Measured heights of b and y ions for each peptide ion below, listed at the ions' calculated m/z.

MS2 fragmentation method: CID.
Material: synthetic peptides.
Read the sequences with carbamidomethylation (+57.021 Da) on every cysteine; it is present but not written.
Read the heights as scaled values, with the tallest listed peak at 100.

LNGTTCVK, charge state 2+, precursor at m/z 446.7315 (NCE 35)
147.113	4	y1
228.134	31	b2
246.181	2	y2
285.156	3	b3
386.203	3	b4
390.189	4	y7 2+
406.212	6	y3
507.260	28	y4
608.307	8	y5
647.282	3	b6
665.329	100	y6
746.350	3	b7
779.372	15	y7

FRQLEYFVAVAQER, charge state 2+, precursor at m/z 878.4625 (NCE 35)
304.177	13	b2
432.235	6	b3
492.751	2	b7 2+
503.257	18	y4
541.785	1	y9 2+
542.285	3	b8 2+
545.319	6	b4
577.803	6	b9 2+
602.326	14	y5
662.848	3	y11 2+
673.363	34	y6
674.362	63	b5
726.878	4	y12 2+
772.431	26	y7
791.407	4	b13 2+
804.928	10	y13 2+
837.425	16	b6
919.500	43	y8
984.494	13	b7
1082.563	100	y9
1083.562	67	b8
1154.599	30	b9
1211.605	37	y10
1253.668	30	b10
1324.705	47	b11
1452.763	46	b12
1581.806	31	b13

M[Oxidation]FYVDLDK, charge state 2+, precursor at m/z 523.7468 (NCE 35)
245.629	56	y4 2+
262.140	8	y2
295.111	29	b2
375.224	25	y3
376.695	6	y6 2+
458.174	46	b3
490.251	44	y4
557.243	10	b4
589.319	75	y5
672.270	38	b5
752.383	100	y6
785.354	6	b6
899.451	15	y7
900.381	12	b7

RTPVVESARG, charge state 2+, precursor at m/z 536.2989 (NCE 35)
232.140	1	y2
258.156	14	b2
277.176	2	b5 2+
303.178	4	y3
341.698	5	b6 2+
355.209	5	b3
359.198	2	y7 2+
385.214	2	b7 2+
390.210	86	y4
407.725	10	y8 2+
454.277	22	b4
458.248	5	y9 2+
498.783	83	b9 2+
519.252	100	y5
553.346	28	b5
618.321	17	y6
682.388	84	b6
717.389	6	y7
769.420	12	b7
814.442	78	y8
840.457	20	b8
915.489	50	y9

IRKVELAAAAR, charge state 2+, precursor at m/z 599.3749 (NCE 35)
175.119	8	y1
246.156	2	y2
270.192	17	b2
317.193	3	y3
370.245	3	b6 2+
388.230	6	y4
398.287	8	b3
400.735	2	y8 2+
405.763	5	b7 2+
441.282	8	b8 2+
459.267	16	y5
464.782	11	y9 2+
476.801	7	b9 2+
497.356	6	b4
512.319	3	b10 2+
542.833	13	y10 2+
572.352	57	y6
626.398	36	b5
701.394	47	y7
739.482	7	b6
800.462	50	y8
810.520	15	b7
881.557	15	b8
928.557	100	y9
952.594	15	b9
1023.631	35	b10